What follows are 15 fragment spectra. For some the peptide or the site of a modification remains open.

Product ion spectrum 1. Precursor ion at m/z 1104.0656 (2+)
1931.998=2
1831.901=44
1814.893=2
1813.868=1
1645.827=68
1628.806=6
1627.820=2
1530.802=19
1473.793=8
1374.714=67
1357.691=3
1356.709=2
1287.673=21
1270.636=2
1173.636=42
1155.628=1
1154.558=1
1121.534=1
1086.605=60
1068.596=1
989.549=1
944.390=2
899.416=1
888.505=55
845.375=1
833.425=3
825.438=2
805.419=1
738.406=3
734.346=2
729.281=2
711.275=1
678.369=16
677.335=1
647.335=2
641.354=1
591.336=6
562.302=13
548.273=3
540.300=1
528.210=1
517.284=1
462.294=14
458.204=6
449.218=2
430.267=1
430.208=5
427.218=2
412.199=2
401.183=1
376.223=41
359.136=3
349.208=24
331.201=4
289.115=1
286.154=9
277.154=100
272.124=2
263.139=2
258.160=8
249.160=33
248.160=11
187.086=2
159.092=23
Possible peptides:
- IYVWN[Deamidated]GVSNSPTPLSEITTK | 99%
Calculated monoisotopic mass: 2206.1158 Da
Explained intensity: 95%
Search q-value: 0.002
Order not shown by the fragments: I1-Y2, P13-L14, T19-K20
Fragment annotation:
1931.998=2 <?>
1831.901=44 <y17>
1814.893=2 <y17-NH3>
1813.868=1 <?>
1645.827=68 <y16>
1628.806=6 <y16-NH3>
1627.820=2 <y16-H2O>
1530.802=19 <y15>
1473.793=8 <y14>
1374.714=67 <y13>
1357.691=3 <y13-NH3>
1356.709=2 <y13-H2O>
1287.673=21 <y12>
1270.636=2 <?>
1173.636=42 <y11>
1155.628=1 <y11-H2O>
1154.558=1 <?>
1121.534=1 <b10>
1086.605=60 <y10>
1068.596=1 <y10-H2O>
989.549=1 <y9>
944.390=2 <?>
899.416=1 <?>
888.505=55 <y8>
845.375=1 <?>
833.425=3 <b7>
825.438=2 <?>
805.419=1 <a7>
738.406=3 <?>
734.346=2 <b6>
729.281=2 <?>
711.275=1 <?>
678.369=16 <y6>
677.335=1 <b5>
647.335=2 <?>
641.354=1 <int. PLSEIT>
591.336=6 <y5>
562.302=13 <b4>
548.273=3 <?>
540.300=1 <int. PLSEI>
528.210=1 <?>
517.284=1 <?>
462.294=14 <y4>
458.204=6 <int. VWN[Deamidated]G>
449.218=2 <int. YVW>
430.267=1 <?>
430.208=5 <?>
427.218=2 <int. PLSE>
412.199=2 <?>
401.183=1 <int. VWN[Deamidated]>
376.223=41 <b3>
359.136=3 <int. WN[Deamidated]G>
349.208=24 <y3>
331.201=4 <y3-H2O>
289.115=1 <int. SNS>
286.154=9 <int. VW>
277.154=100 <b2>
272.124=2 <int. N[Deamidated]GV>
263.139=2 <int. YV>
258.160=8 <int. VW-CO>
249.160=33 <a2>
248.160=11 <y2>
187.086=2 <?>
159.092=23 <W immonium>

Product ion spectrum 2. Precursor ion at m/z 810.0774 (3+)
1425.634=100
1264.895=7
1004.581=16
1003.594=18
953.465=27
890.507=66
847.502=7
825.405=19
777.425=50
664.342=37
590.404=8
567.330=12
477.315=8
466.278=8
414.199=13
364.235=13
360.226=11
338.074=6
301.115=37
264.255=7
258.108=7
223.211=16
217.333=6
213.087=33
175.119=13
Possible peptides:
- [Carbamyl]-AADIIHILIPDMEQEETYKR | 90%
Calculated monoisotopic mass: 2427.2104 Da
Explained intensity: 85%
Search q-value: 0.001
Order not shown by the fragments: A1-D3, I5-H6, P10-E13, Y18-K19
Fragment annotation:
1425.634=100 <y11>
1264.895=7 <?>
1004.581=16 <?>
1003.594=18 <b9>
953.465=27 <y7>
890.507=66 <b8>
847.502=7 <?>
825.405=19 <y6>
777.425=50 <b7>
664.342=37 <b6>
590.404=8 <?>
567.330=12 <y4>
477.315=8 <int. IIHI>
466.278=8 <y3>
414.199=13 <b4>
364.235=13 <int. IIH>
360.226=11 <?>
338.074=6 <?>
301.115=37 <b3>
264.255=7 <?>
258.108=7 <int. EQ>
223.211=16 <?>
217.333=6 <?>
213.087=33 <int. PD>
175.119=13 <y1>

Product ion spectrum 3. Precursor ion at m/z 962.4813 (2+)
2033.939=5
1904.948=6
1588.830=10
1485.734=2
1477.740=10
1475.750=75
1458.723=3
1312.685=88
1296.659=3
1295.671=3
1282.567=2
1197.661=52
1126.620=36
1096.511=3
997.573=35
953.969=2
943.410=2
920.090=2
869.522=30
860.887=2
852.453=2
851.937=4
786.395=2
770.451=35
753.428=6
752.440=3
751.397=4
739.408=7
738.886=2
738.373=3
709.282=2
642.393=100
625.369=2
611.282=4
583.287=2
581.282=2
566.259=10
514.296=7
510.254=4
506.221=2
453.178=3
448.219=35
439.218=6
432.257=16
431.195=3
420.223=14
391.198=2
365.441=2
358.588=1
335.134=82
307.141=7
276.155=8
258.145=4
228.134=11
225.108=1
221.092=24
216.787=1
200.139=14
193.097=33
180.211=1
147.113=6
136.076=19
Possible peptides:
- GYNLYDAEQVQPLREK with an M+1 precursor | 99%
Calculated monoisotopic mass: 1921.9534 Da
Explained intensity: 89%
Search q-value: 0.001
Order not shown by the fragments: G1-Y2, P12-L13
Fragment annotation:
2033.939=5 <?>
1904.948=6 <?>
1588.830=10 <y13>
1485.734=2 <?>
1477.740=10 <?>
1475.750=75 <y12>
1458.723=3 <y12-NH3>
1312.685=88 <y11>
1296.659=3 <?>
1295.671=3 <?>
1282.567=2 <?>
1197.661=52 <y10>
1126.620=36 <y9>
1096.511=3 <?>
997.573=35 <y8>
953.969=2 <?>
943.410=2 <?>
920.090=2 <?>
869.522=30 <y7>
860.887=2 <?>
852.453=2 <?>
851.937=4 <y14²⁺>
786.395=2 <?>
770.451=35 <y6>
753.428=6 <y6-NH3>
752.440=3 <y6-H2O>
751.397=4 <?>
739.408=7 <?>
738.886=2 <?>
738.373=3 <y12²⁺>
709.282=2 <b6-NH3>
642.393=100 <y5>
625.369=2 <y5-NH3>
611.282=4 <b5>
583.287=2 <a5>
581.282=2 <?>
566.259=10 <?>
514.296=7 <?>
510.254=4 <?>
506.221=2 <int. NLYD>
453.178=3 <?>
448.219=35 <b4>
439.218=6 <?>
432.257=16 <y3>
431.195=3 <b4-NH3>
420.223=14 <a4>
391.198=2 <int. YNL>
365.441=2 <?>
358.588=1 <?>
335.134=82 <b3>
307.141=7 <a3>
276.155=8 <y2>
258.145=4 <y2-H2O>
228.134=11 <int. NL>
225.108=1 <?>
221.092=24 <b2>
216.787=1 <?>
200.139=14 <int. NL-CO>
193.097=33 <a2>
180.211=1 <?>
147.113=6 <y1>
136.076=19 <Y immonium>

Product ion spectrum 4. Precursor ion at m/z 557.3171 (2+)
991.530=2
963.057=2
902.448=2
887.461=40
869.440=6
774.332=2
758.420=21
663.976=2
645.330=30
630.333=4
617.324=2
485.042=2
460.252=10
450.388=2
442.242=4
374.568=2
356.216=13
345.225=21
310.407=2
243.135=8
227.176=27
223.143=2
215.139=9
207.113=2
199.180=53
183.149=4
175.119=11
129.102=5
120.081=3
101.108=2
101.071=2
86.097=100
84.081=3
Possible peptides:
- ILEIGQN[Deamidated]GIR | 99%
Calculated monoisotopic mass: 1112.6190 Da
Explained intensity: 89%
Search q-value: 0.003
Order not shown by the fragments: G5-Q6, G8-I9
Fragment annotation:
991.530=2 <?>
963.057=2 <?>
902.448=2 <?>
887.461=40 <y8>
869.440=6 <y8-H2O>
774.332=2 <?>
758.420=21 <y7>
663.976=2 <?>
645.330=30 <y6>
630.333=4 <?>
617.324=2 <?>
485.042=2 <?>
460.252=10 <y4>
450.388=2 <?>
442.242=4 <y4-H2O>
374.568=2 <?>
356.216=13 <b3>
345.225=21 <y3>
310.407=2 <?>
243.135=8 <int. LE>
227.176=27 <b2>
223.143=2 <?>
215.139=9 <int. LE-CO>
207.113=2 <?>
199.180=53 <a2>
183.149=4 <?>
175.119=11 <y1>
129.102=5 <?>
120.081=3 <?>
101.108=2 <?>
101.071=2 <Q immonium>
86.097=100 <L/I immonium>
84.081=3 <?>

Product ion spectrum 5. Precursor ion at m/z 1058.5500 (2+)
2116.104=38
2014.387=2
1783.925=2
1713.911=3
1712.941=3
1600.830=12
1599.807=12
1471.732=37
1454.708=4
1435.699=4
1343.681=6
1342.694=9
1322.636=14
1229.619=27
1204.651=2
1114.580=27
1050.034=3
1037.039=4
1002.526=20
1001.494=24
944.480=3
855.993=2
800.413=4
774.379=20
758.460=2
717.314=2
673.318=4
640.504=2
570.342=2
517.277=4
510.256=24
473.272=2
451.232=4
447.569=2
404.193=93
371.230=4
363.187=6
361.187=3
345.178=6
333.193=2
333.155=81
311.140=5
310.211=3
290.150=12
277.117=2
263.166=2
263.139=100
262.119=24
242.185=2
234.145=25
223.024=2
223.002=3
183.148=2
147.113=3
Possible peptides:
- [Carbamyl]-AFAALKELDLGGITYFESK | 90%
Calculated monoisotopic mass: 2115.0888 Da
Explained intensity: 69%
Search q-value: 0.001
Order not shown by the fragments: A1-F2, G12-T14
Fragment annotation:
2116.104=38 <parent>
2014.387=2 <?>
1783.925=2 <?>
1713.911=3 <?>
1712.941=3 <?>
1600.830=12 <?>
1599.807=12 <?>
1471.732=37 <y13>
1454.708=4 <y13-NH3>
1435.699=4 <?>
1343.681=6 <?>
1342.694=9 <y12>
1322.636=14 <?>
1229.619=27 <y11>
1204.651=2 <?>
1114.580=27 <y10>
1050.034=3 <parent-NH3²⁺>
1037.039=4 <?>
1002.526=20 <b9>
1001.494=24 <y9>
944.480=3 <y8>
855.993=2 <?>
800.413=4 <y14²⁺>
774.379=20 <?>
758.460=2 <?>
717.314=2 <?>
673.318=4 <y5>
640.504=2 <?>
570.342=2 <?>
517.277=4 <b5>
510.256=24 <y4>
473.272=2 <?>
451.232=4 <?>
447.569=2 <?>
404.193=93 <b4>
371.230=4 <int. LKE>
363.187=6 <y3>
361.187=3 <?>
345.178=6 <y3-H2O>
333.193=2 <?>
333.155=81 <b3>
311.140=5 <int. YF>
310.211=3 <?>
290.150=12 <int. FAA>
277.117=2 <int. FE>
263.166=2 <?>
263.139=100 <?>
262.119=24 <b2>
242.185=2 <int. LK>
234.145=25 <y2>
223.024=2 <?>
223.002=3 <?>
183.148=2 <?>
147.113=3 <y1>

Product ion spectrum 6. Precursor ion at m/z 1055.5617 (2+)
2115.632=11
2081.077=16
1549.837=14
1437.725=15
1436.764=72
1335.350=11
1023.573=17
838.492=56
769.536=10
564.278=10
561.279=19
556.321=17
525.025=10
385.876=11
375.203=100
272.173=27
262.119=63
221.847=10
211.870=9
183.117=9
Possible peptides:
- [Carbamyl]-FALWLGEQVNAPGKGQVPR | 40%
Fragment annotation:
2115.632=11 <?>
2081.077=16 <?>
1549.837=14 <y15>
1437.725=15 <?>
1436.764=72 <y14>
1335.350=11 <?>
1023.573=17 <y10>
838.492=56 <y8>
769.536=10 <?>
564.278=10 <?>
561.279=19 <b4>
556.321=17 <y5>
525.025=10 <?>
385.876=11 <?>
375.203=100 <b3>
272.173=27 <y2>
262.119=63 <b2>
221.847=10 <?>
211.870=9 <?>
183.117=9 <?>

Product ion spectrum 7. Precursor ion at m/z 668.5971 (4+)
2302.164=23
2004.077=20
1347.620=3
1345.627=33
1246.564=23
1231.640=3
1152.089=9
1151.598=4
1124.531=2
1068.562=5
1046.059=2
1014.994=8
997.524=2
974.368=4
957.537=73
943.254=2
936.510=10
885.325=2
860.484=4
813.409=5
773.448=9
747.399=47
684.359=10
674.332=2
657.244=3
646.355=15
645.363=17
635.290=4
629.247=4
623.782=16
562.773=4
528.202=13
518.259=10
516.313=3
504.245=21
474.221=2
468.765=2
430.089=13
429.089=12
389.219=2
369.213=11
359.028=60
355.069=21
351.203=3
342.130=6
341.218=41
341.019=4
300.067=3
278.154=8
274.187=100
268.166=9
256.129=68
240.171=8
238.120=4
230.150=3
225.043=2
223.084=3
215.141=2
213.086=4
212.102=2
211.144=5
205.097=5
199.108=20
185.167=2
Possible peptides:
- TPGIPDELFERTEEVPITKEDVR with an M+1 precursor | 90%
Calculated monoisotopic mass: 2669.3548 Da
Explained intensity: 55%
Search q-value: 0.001
Order not shown by the fragments: T1-P2, P5-V15, V22-R23
Fragment annotation:
2302.164=23 <y19>
2004.077=20 <?>
1347.620=3 <?>
1345.627=33 <?>
1246.564=23 <?>
1231.640=3 <?>
1152.089=9 <?>
1151.598=4 <?>
1124.531=2 <?>
1068.562=5 <?>
1046.059=2 <?>
1014.994=8 <?>
997.524=2 <?>
974.368=4 <?>
957.537=73 <y8>
943.254=2 <?>
936.510=10 <?>
885.325=2 <?>
860.484=4 <y7>
813.409=5 <?>
773.448=9 <?>
747.399=47 <y6>
684.359=10 <int. PITKED>
674.332=2 <?>
657.244=3 <?>
646.355=15 <y5>
645.363=17 <?>
635.290=4 <?>
629.247=4 <?>
623.782=16 <?>
562.773=4 <?>
528.202=13 <?>
518.259=10 <y4>
516.313=3 <?>
504.245=21 <?>
474.221=2 <int. TKED>
468.765=2 <?>
430.089=13 <?>
429.089=12 <?>
389.219=2 <y3>
369.213=11 <b4>
359.028=60 <?>
355.069=21 <?>
351.203=3 <b4-H2O>
342.130=6 <int. PDE>
341.218=41 <a4>
341.019=4 <?>
300.067=3 <?>
278.154=8 <?>
274.187=100 <y2>
268.166=9 <int. PGI>
256.129=68 <b3>
240.171=8 <?>
238.120=4 <b3-H2O>
230.150=3 <int. TK>
225.043=2 <?>
223.084=3 <?>
215.141=2 <int. IT>
213.086=4 <int. PD>
212.102=2 <?>
211.144=5 <int. IP>
205.097=5 <?>
199.108=20 <b2>
185.167=2 <?>

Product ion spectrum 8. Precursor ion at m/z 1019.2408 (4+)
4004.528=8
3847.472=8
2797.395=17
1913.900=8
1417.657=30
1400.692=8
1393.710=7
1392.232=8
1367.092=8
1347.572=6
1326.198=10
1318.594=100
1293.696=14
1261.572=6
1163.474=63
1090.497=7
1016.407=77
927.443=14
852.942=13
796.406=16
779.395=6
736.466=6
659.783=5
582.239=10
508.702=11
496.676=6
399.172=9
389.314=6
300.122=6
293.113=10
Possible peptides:
- HNFSGDESAAFLANMDTLKIHLMLVGGNYMGNHELAR | 90%
Calculated monoisotopic mass: 4072.9346 Da
Explained intensity: 69%
Cleavage: one end was not made by the enzyme
Order not shown by the fragments: H1-F3, S4-A10, L12-A13, N14-L24, G27-N28, G31-R37
Fragment annotation:
4004.528=8 <?>
3847.472=8 <?>
2797.395=17 <?>
1913.900=8 <?>
1417.657=30 <y13>
1400.692=8 <?>
1393.710=7 <?>
1392.232=8 <?>
1367.092=8 <?>
1347.572=6 <b13>
1326.198=10 <?>
1318.594=100 <y12>
1293.696=14 <?>
1261.572=6 <y11>
1163.474=63 <b11>
1090.497=7 <y9>
1016.407=77 <b10>
927.443=14 <y8>
852.942=13 <?>
796.406=16 <y7>
779.395=6 <?>
736.466=6 <?>
659.783=5 <?>
582.239=10 <b11²⁺>
508.702=11 <b10²⁺>
496.676=6 <?>
399.172=9 <b3>
389.314=6 <?>
300.122=6 <?>
293.113=10 <?>

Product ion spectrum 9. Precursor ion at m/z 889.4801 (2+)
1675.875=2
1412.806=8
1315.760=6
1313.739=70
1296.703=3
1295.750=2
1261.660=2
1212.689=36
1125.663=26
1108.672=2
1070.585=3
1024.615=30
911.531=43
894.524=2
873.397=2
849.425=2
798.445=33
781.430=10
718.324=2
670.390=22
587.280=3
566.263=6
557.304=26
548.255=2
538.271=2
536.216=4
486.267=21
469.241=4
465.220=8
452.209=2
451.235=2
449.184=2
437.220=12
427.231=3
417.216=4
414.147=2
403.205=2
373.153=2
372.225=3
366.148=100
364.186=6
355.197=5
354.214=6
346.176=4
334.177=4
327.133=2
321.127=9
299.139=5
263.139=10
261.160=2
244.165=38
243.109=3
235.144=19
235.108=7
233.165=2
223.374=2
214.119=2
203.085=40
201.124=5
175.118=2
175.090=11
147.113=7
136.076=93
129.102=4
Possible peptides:
- MAYVTSTLIQLANQPK | 99%
Calculated monoisotopic mass: 1776.9444 Da
Explained intensity: 90%
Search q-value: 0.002
Cleavage: one end was not made by the enzyme
Order not shown by the fragments: M1-A2
Fragment annotation:
1675.875=2 <?>
1412.806=8 <y13>
1315.760=6 <?>
1313.739=70 <y12>
1296.703=3 <y12-NH3>
1295.750=2 <?>
1261.660=2 <?>
1212.689=36 <y11>
1125.663=26 <y10>
1108.672=2 <?>
1070.585=3 <?>
1024.615=30 <y9>
911.531=43 <y8>
894.524=2 <?>
873.397=2 <?>
849.425=2 <b8-H2O>
798.445=33 <y7>
781.430=10 <?>
718.324=2 <?>
670.390=22 <y6>
587.280=3 <?>
566.263=6 <b5>
557.304=26 <y5>
548.255=2 <b5-H2O>
538.271=2 <a5>
536.216=4 <?>
486.267=21 <y4>
469.241=4 <y4-NH3>
465.220=8 <b4>
452.209=2 <?>
451.235=2 <?>
449.184=2 <?>
437.220=12 <a4>
427.231=3 <int. QLAN>
417.216=4 <?>
414.147=2 <?>
403.205=2 <?>
373.153=2 <?>
372.225=3 <y3>
366.148=100 <b3>
364.186=6 <int. YVT>
355.197=5 <y3-NH3>
354.214=6 <y3-H2O>
346.176=4 <int. YVT-H2O>
334.177=4 <int. AYV>
327.133=2 <?>
321.127=9 <?>
299.139=5 <?>
263.139=10 <int. YV>
261.160=2 <?>
244.165=38 <y2>
243.109=3 <int. NQ>
235.144=19 <int. YV-CO>
235.108=7 <int. AY>
233.165=2 <?>
223.374=2 <?>
214.119=2 <?>
203.085=40 <b2>
201.124=5 <int. VT>
175.118=2 <?>
175.090=11 <a2>
147.113=7 <y1>
136.076=93 <Y immonium>
129.102=4 <y1-H2O>

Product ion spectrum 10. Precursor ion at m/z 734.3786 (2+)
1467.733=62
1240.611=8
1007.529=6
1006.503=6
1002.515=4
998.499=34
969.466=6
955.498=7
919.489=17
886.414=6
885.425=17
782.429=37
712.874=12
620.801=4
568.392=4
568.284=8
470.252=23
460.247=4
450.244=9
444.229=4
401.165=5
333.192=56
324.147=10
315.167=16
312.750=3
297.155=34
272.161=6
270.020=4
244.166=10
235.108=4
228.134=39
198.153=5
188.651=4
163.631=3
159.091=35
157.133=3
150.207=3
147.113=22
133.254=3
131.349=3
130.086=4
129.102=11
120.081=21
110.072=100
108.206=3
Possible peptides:
- [Carbamyl]-ALSFSHGAAIHWK | 85%
Calculated monoisotopic mass: 1466.7419 Da
Explained intensity: 73%
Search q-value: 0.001
Order not shown by the fragments: A1-L2, F4-S5, G7-A9
Fragment annotation:
1467.733=62 <?>
1240.611=8 <y11>
1007.529=6 <?>
1006.503=6 <?>
1002.515=4 <?>
998.499=34 <b10>
969.466=6 <?>
955.498=7 <?>
919.489=17 <y8>
886.414=6 <?>
885.425=17 <b9>
782.429=37 <y7>
712.874=12 <?>
620.801=4 <?>
568.392=4 <?>
568.284=8 <b11²⁺>
470.252=23 <y3>
460.247=4 <y8²⁺>
450.244=9 <?>
444.229=4 <b4-H2O>
401.165=5 <?>
333.192=56 <y2>
324.147=10 <int. HW>
315.167=16 <b3>
312.750=3 <?>
297.155=34 <b3-H2O>
272.161=6 <?>
270.020=4 <?>
244.166=10 <?>
235.108=4 <int. SF>
228.134=39 <b2>
198.153=5 <?>
188.651=4 <?>
163.631=3 <?>
159.091=35 <W immonium>
157.133=3 <?>
150.207=3 <?>
147.113=22 <y1>
133.254=3 <?>
131.349=3 <?>
130.086=4 <y1-NH3>
129.102=11 <y1-H2O>
120.081=21 <F immonium>
110.072=100 <H immonium>
108.206=3 <?>

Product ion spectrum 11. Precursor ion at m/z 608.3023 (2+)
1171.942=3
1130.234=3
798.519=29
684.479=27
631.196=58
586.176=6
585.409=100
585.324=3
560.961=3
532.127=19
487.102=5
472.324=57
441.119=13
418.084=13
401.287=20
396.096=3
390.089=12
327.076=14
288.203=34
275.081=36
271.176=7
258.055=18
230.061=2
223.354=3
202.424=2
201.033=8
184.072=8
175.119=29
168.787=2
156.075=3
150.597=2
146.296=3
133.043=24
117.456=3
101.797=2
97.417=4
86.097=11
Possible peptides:
- C[Pyro-carbamidomethyl]GGC[Carbamidomethyl]NVLAILR | 75%
Fragment annotation:
1171.942=3 <?>
1130.234=3 <?>
798.519=29 <y7>
684.479=27 <y6>
631.196=58 <b6>
586.176=6 <?>
585.409=100 <y5>
585.324=3 <?>
560.961=3 <?>
532.127=19 <b5>
487.102=5 <?>
472.324=57 <y4>
441.119=13 <?>
418.084=13 <b4>
401.287=20 <y3>
396.096=3 <?>
390.089=12 <a4>
327.076=14 <?>
288.203=34 <y2>
275.081=36 <int. C[Carbamidomethyl]N>
271.176=7 <y2-NH3>
258.055=18 <b3>
230.061=2 <a3>
223.354=3 <?>
202.424=2 <?>
201.033=8 <b2>
184.072=8 <?>
175.119=29 <y1>
168.787=2 <?>
156.075=3 <?>
150.597=2 <?>
146.296=3 <?>
133.043=24 <C(cam) immonium>
117.456=3 <?>
101.797=2 <?>
97.417=4 <?>
86.097=11 <L/I immonium>

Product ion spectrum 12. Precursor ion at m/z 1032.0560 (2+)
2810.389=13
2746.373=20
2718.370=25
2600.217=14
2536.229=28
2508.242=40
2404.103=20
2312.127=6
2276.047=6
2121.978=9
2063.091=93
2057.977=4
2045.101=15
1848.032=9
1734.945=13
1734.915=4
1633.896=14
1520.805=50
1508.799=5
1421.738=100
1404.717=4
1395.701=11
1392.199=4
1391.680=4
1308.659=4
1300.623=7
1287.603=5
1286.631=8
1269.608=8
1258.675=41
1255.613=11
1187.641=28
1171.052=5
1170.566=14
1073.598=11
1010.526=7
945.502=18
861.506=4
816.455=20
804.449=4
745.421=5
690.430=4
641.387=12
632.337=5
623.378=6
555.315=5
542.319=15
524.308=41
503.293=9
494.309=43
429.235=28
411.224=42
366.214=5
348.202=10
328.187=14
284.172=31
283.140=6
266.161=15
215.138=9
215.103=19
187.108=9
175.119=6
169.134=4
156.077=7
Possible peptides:
- DVLTLVYANKEALENTIR with an M+1 precursor | 90%
Calculated monoisotopic mass: 2061.1106 Da
Explained intensity: 50%
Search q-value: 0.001
Order not shown by the fragments: D1-V2, N15-I17
Fragment annotation:
2810.389=13 <?>
2746.373=20 <?>
2718.370=25 <?>
2600.217=14 <?>
2536.229=28 <?>
2508.242=40 <?>
2404.103=20 <?>
2312.127=6 <?>
2276.047=6 <?>
2121.978=9 <?>
2063.091=93 <?>
2057.977=4 <?>
2045.101=15 <?>
1848.032=9 <y16>
1734.945=13 <y15>
1734.915=4 <?>
1633.896=14 <y14>
1520.805=50 <y13>
1508.799=5 <?>
1421.738=100 <y12>
1404.717=4 <y12-NH3>
1395.701=11 <?>
1392.199=4 <?>
1391.680=4 <?>
1308.659=4 <?>
1300.623=7 <?>
1287.603=5 <?>
1286.631=8 <?>
1269.608=8 <?>
1258.675=41 <y11>
1255.613=11 <?>
1187.641=28 <y10>
1171.052=5 <?>
1170.566=14 <?>
1073.598=11 <y9>
1010.526=7 <?>
945.502=18 <y8>
861.506=4 <?>
816.455=20 <y7>
804.449=4 <b7>
745.421=5 <y6>
690.430=4 <?>
641.387=12 <b6>
632.337=5 <y5>
623.378=6 <b6-H2O>
555.315=5 <?>
542.319=15 <b5>
524.308=41 <b5-H2O>
503.293=9 <y4>
494.309=43 <?>
429.235=28 <b4>
411.224=42 <b4-H2O>
366.214=5 <?>
348.202=10 <?>
328.187=14 <b3>
284.172=31 <?>
283.140=6 <?>
266.161=15 <?>
215.138=9 <int. LT>
215.103=19 <b2>
187.108=9 <a2>
175.119=6 <y1>
169.134=4 <?>
156.077=7 <?>

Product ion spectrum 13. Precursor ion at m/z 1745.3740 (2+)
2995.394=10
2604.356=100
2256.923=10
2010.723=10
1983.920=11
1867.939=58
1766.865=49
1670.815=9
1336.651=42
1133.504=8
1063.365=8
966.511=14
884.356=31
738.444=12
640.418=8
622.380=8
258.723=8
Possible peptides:
- FC[Carbamidomethyl]DSFNIPIVTLVDTPGYLPGTDQEHNGIIR with an M+1 precursor | 60%
Fragment annotation:
2995.394=10 <?>
2604.356=100 <?>
2256.923=10 <?>
2010.723=10 <?>
1983.920=11 <?>
1867.939=58 <y17>
1766.865=49 <y16>
1670.815=9 <?>
1336.651=42 <y12>
1133.504=8 <?>
1063.365=8 <?>
966.511=14 <y8>
884.356=31 <b7>
738.444=12 <?>
640.418=8 <?>
622.380=8 <?>
258.723=8 <?>

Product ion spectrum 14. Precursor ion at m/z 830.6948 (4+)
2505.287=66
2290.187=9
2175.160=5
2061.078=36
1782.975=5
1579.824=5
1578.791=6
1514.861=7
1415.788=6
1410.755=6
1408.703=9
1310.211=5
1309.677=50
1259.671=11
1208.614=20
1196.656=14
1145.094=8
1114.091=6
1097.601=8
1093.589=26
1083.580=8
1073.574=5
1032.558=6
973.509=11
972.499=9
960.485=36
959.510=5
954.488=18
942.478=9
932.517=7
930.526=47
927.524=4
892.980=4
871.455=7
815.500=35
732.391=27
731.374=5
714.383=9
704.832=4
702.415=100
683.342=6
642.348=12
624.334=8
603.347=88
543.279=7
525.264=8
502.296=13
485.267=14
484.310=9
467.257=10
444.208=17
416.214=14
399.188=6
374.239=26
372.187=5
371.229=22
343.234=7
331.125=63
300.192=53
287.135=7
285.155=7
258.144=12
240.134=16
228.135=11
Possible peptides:
- SENIGSIIIMDKDKPVGLVTDYDIVTQGVAK with an M+1 precursor | 90%
Calculated monoisotopic mass: 3317.7429 Da
Explained intensity: 54%
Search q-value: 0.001
Order not shown by the fragments: S1-N3, G5-T20, G28-K31
Fragment annotation:
2505.287=66 <?>
2290.187=9 <?>
2175.160=5 <?>
2061.078=36 <?>
1782.975=5 <?>
1579.824=5 <?>
1578.791=6 <?>
1514.861=7 <?>
1415.788=6 <?>
1410.755=6 <?>
1408.703=9 <?>
1310.211=5 <?>
1309.677=50 <?>
1259.671=11 <?>
1208.614=20 <y11>
1196.656=14 <?>
1145.094=8 <?>
1114.091=6 <?>
1097.601=8 <?>
1093.589=26 <y10>
1083.580=8 <?>
1073.574=5 <?>
1032.558=6 <?>
973.509=11 <?>
972.499=9 <?>
960.485=36 <?>
959.510=5 <?>
954.488=18 <?>
942.478=9 <?>
932.517=7 <?>
930.526=47 <y9>
927.524=4 <?>
892.980=4 <?>
871.455=7 <?>
815.500=35 <y8>
732.391=27 <?>
731.374=5 <?>
714.383=9 <?>
704.832=4 <?>
702.415=100 <y7>
683.342=6 <b7-H2O>
642.348=12 <?>
624.334=8 <?>
603.347=88 <y6>
543.279=7 <?>
525.264=8 <?>
502.296=13 <y5>
485.267=14 <y5-NH3>
484.310=9 <?>
467.257=10 <?>
444.208=17 <b4>
416.214=14 <a4>
399.188=6 <?>
374.239=26 <y4>
372.187=5 <int. NIGS>
371.229=22 <int. IGSI>
343.234=7 <?>
331.125=63 <b3>
300.192=53 <y3-NH3>
287.135=7 <int. TQG>
285.155=7 <int. NIG>
258.144=12 <int. IGS>
240.134=16 <int. IGS-H2O>
228.135=11 <int. NI>

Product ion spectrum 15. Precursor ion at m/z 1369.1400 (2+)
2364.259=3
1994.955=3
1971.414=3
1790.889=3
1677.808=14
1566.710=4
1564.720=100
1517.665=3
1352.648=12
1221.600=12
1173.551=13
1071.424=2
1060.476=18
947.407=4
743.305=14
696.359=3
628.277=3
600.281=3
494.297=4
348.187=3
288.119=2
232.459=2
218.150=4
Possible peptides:
- C[Pyro-carbamidomethyl]KEAGVDGFILPDMPVEEASDYLAK | 35%
Fragment annotation:
2364.259=3 <?>
1994.955=3 <?>
1971.414=3 <?>
1790.889=3 <y16>
1677.808=14 <y15>
1566.710=4 <?>
1564.720=100 <y14>
1517.665=3 <?>
1352.648=12 <y12>
1221.600=12 <y11>
1173.551=13 <b11>
1071.424=2 <?>
1060.476=18 <b10>
947.407=4 <?>
743.305=14 <b7>
696.359=3 <y6>
628.277=3 <b6>
600.281=3 <a6>
494.297=4 <y4>
348.187=3 <?>
288.119=2 <int. EAS>
232.459=2 <?>
218.150=4 <y2>

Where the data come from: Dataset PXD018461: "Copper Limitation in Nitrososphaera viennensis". The sample was sourced from Nitrososphaera viennensis EN76. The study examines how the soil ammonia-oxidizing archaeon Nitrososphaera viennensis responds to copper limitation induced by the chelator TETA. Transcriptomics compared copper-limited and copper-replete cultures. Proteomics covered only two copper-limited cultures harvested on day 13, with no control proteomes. The protease used was trypsin. Note that the instrument was Q Exactive Plus. Note that fragments of known charge are reported as if singly charged.